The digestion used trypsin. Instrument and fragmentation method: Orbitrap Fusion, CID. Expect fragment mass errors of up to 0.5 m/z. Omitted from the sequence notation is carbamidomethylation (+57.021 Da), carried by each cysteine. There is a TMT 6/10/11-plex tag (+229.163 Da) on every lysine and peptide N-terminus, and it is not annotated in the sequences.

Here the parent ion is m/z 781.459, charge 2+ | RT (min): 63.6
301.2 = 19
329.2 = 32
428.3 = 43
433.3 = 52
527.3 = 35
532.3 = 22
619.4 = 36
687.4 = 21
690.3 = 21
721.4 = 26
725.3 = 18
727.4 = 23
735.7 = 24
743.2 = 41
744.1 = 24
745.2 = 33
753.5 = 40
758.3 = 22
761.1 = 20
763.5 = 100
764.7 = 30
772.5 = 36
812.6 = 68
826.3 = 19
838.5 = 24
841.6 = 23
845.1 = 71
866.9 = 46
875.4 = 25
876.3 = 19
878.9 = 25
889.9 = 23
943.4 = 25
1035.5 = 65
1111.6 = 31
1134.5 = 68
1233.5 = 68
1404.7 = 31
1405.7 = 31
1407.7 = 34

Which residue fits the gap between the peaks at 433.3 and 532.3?
Gap of 99.0 observed, consistent with residue mass 99.1 for valine (V).

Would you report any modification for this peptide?
Negative.

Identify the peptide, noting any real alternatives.
VVVCGQASVGK (0.99)

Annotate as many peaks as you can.
433.3 = y2 | 532.3 = y3 | 619.4 = y4 | 690.3 = y5 | 875.4 = y7 | 1035.5 = y8 | 1134.5 = y9 | 1233.5 = y10 | 329.2 = b1 | 428.3 = b2 | 527.3 = b3 | 687.4 = b4 | 943.4 = b7 | 1111.6 = b9-H2O | 301.2 = a1 | 772.5 = prec-H2O++

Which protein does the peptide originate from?
NF-kappa-B inhibitor-interacting Ras-like protein 2 (NKIRAS2, Q9NYR9), residues 7 to 17.

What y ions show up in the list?
y2, y3, y4, y5, y7, y8, y9 and y10.

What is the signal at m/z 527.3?
m/z 527.3 = b3; the first 3 residues (VVV), charge 1+.